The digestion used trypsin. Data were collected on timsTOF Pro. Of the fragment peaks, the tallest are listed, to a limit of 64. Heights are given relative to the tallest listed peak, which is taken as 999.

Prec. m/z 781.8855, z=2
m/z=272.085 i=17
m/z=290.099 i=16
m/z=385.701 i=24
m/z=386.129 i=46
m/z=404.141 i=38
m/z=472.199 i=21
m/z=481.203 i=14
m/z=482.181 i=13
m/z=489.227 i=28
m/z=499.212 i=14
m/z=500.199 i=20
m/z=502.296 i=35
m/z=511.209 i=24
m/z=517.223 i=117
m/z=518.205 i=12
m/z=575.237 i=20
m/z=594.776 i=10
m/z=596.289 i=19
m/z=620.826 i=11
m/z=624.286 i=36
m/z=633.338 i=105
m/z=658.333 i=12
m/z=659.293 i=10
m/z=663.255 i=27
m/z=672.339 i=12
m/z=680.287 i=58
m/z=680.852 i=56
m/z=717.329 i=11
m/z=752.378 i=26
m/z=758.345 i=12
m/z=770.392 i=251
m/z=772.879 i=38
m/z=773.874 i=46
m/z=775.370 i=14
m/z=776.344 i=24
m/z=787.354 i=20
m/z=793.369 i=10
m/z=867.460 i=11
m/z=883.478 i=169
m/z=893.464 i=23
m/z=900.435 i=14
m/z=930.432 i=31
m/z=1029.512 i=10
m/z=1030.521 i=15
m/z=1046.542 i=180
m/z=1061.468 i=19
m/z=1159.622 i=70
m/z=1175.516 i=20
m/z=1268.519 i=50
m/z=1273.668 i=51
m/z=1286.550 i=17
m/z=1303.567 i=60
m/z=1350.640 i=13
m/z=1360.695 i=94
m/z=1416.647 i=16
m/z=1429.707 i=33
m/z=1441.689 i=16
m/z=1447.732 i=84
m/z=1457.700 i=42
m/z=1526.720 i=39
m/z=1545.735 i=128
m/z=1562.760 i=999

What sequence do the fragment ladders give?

For precursor m/z 781.8855 and charge 2+: neutral mass 1561.756 Da.

Reading the y ions from the C-terminus, with water plus a proton (19.018) as the start:
y? 502.296: +483.278 = a gap, not read here
y? 633.338: +131.042 = M
y? 770.392: +137.054 = H
y? 883.478: +113.086 = L/I
y? 1046.542: +163.064 = Y
y? 1159.622: +113.080 = L/I
y? 1273.668: +114.046 = N
y? 1360.695: +87.027 = S
y? 1447.732: +87.037 = S
Gap between the last y ion and the whole peptide (MH+): 115.03 = D

b series, N-terminal end first, starting from the mass of a proton (1.007):
b? 290.099: +289.092 = tentatively C(+57.02) + E, order unknown
b? 404.141: +114.042 = N
b? 517.223: +113.082 = L/I
b? 680.287: +163.064 = Y
b? 793.369: +113.082 = L/I
b? 930.432: +137.063 = H
b? 1061.468: +131.036 = M
b? 1175.516: +114.048 = N
b? 1303.567: +128.051 = Q
b? 1416.647: +113.080 = L/I
Last b ion to whole peptide (MH+, less water): 128.11 = K

The matching peptide is DSSNLYLHMNQLK; 1561.756 Da is its calculated mass. Note that the steps do not separate L from I.

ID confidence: near certain
Peak identities: 272.09 b3-H2O | 290.10 b3 | 385.70 y6 2+ | 386.13 b4-H2O | 404.14 b4 | 489.23 a5 | 499.21 b5-H2O | 500.20 b5-NH3 | 502.30 y4 | 511.21 internal HMNQ | 517.22 b5 | 633.34 y5 | 663.26 b6-NH3 | 672.34 y11-NH3 2+ | 680.29 b6 | 680.85 y11 2+ | 770.39 y6 | 772.88 p-H2O 2+ | 776.34 b7-NH3 | 793.37 b7 | 883.48 y7 | 930.43 b8 | 1029.51 y8-NH3 | 1046.54 y8 | 1061.47 b9 | 1159.62 y9 | 1175.52 b10 | 1273.67 y10 | 1286.55 b11-NH3 | 1303.57 b11 | 1360.70 y11 | 1416.65 b12 | 1429.71 y12-H2O | 1447.73 y12 | 1562.76 p